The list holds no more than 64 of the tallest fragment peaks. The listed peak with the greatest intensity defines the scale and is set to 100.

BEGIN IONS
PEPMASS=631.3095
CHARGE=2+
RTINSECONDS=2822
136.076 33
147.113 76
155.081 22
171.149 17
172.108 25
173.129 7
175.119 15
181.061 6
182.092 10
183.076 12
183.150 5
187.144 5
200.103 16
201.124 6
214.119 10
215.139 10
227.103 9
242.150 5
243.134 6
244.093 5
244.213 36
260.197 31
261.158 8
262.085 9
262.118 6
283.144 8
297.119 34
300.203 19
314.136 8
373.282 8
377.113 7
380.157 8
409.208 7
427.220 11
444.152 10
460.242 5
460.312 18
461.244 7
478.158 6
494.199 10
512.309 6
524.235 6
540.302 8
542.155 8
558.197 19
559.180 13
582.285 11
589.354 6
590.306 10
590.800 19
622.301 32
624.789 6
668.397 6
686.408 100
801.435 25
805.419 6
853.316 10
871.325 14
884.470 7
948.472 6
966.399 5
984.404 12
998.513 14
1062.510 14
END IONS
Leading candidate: QANM[+15.9949]DPESLIK
Estimated confidence: 99%
Other candidates: -
PTMs: oxidation on M4
Calculated monoisotopic mass: 1260.6020 Da
Precursor mass error: +1.9 ppm
Backbone bonds with an ion: 9 of 10
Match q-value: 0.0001
Source protein: Leucine-rich repeat containing protein (EHI_073580, C4LXL8)
Location: 423-433
Taxon: Entamoeba histolytica
Neutral mass: 1260.604 Da
Labelled peaks: 147.113 (y1+), 260.197 (y2+), 373.282 (y3+), 460.312 (y4+), 589.354 (y5+), 686.408 (y6+), 801.435 (y7+), 948.472 (y8+), 1062.510 (y9+), 200.103 (b2+), 668.397 (y6-H2O+), 884.470 (y8-CH4SO+), 998.513 (y9-CH4SO+), 182.092 (b2-H2O+), 183.076 (b2-NH3+), 297.119 (b3-NH3+), 444.152 (b4-NH3+), 558.197 (b5-H2O+), 559.180 (b5-NH3+), 871.325 (b8-H2O+), 984.404 (b9-H2O+), 172.108 (a2+), 622.301 (p-H2O++), 173.129 (int. SL-CO), 201.124 (int. SL), 227.103 (int. PE), 262.085 (int. NM[+15.9949]), 314.136 (int. PES), 377.113 (int. NM[+15.9949]D), 427.220 (int. PESL), 540.302 (int. PESLI)

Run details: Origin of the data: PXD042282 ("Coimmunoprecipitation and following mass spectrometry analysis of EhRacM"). Sample from Entamoeba histolytica HM-1:IMSS. The sample: strain: HM-1:IMSS; material: trophozoites; genotype: HA-EhRacM overexpression; treatment: DSP crosslinking; medium: BIS medium; extract: anti-HA co-immunoprecipitation eluate. The enzyme used for digestion was trypsin. Instrument of acquisition: Orbitrap Fusion Lumos.